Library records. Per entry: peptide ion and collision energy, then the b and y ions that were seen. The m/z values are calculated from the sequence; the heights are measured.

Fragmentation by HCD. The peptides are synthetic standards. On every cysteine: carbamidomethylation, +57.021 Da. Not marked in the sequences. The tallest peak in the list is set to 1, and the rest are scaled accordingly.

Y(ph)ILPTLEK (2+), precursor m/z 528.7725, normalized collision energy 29
147.113(0.03) = y1
276.155(0.05) = y2
294.174(0.04) = y5 2+
350.716(0.02) = y6 2+
357.121(0.44) = b2
389.239(0.06) = y3
470.205(0.05) = b3
490.287(0.05) = y4
587.340(1.00) = y5
668.305(0.01) = b5
700.424(0.50) = y6
813.508(0.01) = y7

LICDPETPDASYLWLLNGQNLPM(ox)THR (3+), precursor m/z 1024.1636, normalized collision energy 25
175.119(0.04) = y1
227.175(0.25) = b2
387.206(0.22) = b3
502.233(0.33) = b4
535.264(0.01) = y9 2+
592.285(0.03) = y10 2+
599.286(0.01) = b5
648.828(0.03) = y11 2+
657.314(0.18) = y5
705.370(0.03) = y12 2+
728.328(0.03) = b6
770.398(0.03) = y6
798.409(0.03) = y13 2+
829.376(0.12) = b7
884.441(0.03) = y7
979.999(0.03) = y16 2+
1012.499(0.01) = y8
1015.517(0.04) = y17 2+
1069.521(0.06) = y9
1121.557(0.60) = y19 2+
1172.081(0.15) = y20 2+
1183.564(0.07) = y10
1236.602(0.07) = y21 2+
1285.129(1.00) = y22 2+
1296.648(0.04) = y11
1342.642(0.26) = y23 2+
1409.732(0.04) = y12
1422.658(0.22) = y24 2+
1475.672(0.01) = b13
1595.811(0.01) = y13

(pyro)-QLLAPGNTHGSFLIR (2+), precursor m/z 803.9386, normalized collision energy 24
175.119(0.05) = y1
288.203(0.02) = y2
338.207(0.23) = b3
401.287(0.01) = y3
409.245(0.08) = b4
548.355(0.01) = y4
551.294(0.01) = y10 2+
599.820(1.00) = y11 2+
635.339(0.17) = y12 2+
691.881(0.03) = y13 2+
692.409(0.09) = y6
778.409(0.01) = b8
829.468(0.06) = y7
915.468(0.03) = b9
930.516(0.04) = y8
1044.558(0.01) = y9
1101.580(0.03) = y10
1198.633(0.25) = y11
1319.674(0.01) = b13
1432.758(0.02) = b14

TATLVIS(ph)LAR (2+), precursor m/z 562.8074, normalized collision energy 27
173.092(0.51) = b2
175.119(0.18) = y1
246.156(0.07) = y2
274.140(0.39) = b3
359.240(0.10) = y3
369.699(0.09) = y6 2+
387.224(0.20) = b4
426.241(0.05) = y7 2+
476.765(0.24) = y8 2+
486.292(0.15) = b5
526.238(0.31) = y4
639.323(0.40) = y5
738.391(1.00) = y6
851.475(0.47) = y7
952.523(0.55) = y8

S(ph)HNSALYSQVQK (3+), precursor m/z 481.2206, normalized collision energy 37
147.113(0.71) = y1
275.171(0.40) = y2
305.065(0.33) = b2
374.240(0.52) = y3
419.107(0.18) = b3
502.298(0.14) = y4
506.139(0.49) = b4
577.177(0.62) = b5
589.330(1.00) = y5
690.261(0.23) = b6
752.394(0.58) = y6
865.478(0.28) = y7

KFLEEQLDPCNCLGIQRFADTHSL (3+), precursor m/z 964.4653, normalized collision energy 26
110.071(0.27) = imm(H)
356.193(0.18) = y3
457.241(0.27) = y4
944.943(1.00) = y16 2+
946.474(0.18) = y8
1002.457(0.18) = y17 2+
1003.509(0.55) = b8
1058.999(0.09) = y18 2+
1187.549(0.09) = y20 2+
1218.078(0.27) = b20 2+
1252.071(0.09) = y21 2+
1268.602(0.18) = b21 2+

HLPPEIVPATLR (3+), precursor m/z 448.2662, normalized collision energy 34
175.119(0.19) = y1
223.132(0.01) = b4 2+
251.150(0.08) = b2
279.174(0.28) = y5 2+
287.653(0.02) = b5 2+
288.203(0.03) = y2
348.203(0.02) = b3
389.251(0.09) = y3
460.288(0.17) = y4
557.341(1.00) = y5
574.298(0.25) = b5
656.409(0.05) = y6
687.382(0.23) = b6
769.493(0.01) = y7
786.451(0.02) = b7